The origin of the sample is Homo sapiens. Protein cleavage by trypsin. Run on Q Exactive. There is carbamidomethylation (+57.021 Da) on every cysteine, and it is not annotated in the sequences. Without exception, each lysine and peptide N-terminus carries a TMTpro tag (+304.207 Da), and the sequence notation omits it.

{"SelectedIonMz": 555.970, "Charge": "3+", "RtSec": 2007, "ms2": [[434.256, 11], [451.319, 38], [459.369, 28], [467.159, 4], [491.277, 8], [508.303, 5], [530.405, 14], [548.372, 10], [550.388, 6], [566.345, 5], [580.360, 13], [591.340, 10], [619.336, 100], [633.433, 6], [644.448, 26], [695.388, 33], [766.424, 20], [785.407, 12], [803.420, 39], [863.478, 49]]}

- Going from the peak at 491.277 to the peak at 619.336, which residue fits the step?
  The interval measures 128.059 and matches glutamine (Q), residue mass 128.059.

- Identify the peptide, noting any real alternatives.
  {"EGQPSPADEK": "very strong"}

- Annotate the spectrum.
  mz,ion
451.319,y1
580.360,y2
695.388,y3
766.424,y4
863.478,y5
434.256,b1
491.277,b2
619.336,b3
803.420,b5
785.407,b5-H2O
591.340,a3

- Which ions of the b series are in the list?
  b1, b2, b3 and b5.

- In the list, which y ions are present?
  y1, y2, y3, y4 and y5.

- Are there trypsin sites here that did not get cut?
  No, none.

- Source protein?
  Vacuolar protein sorting-associated protein 4B (VPS4B, O75351), residues 89 to 98.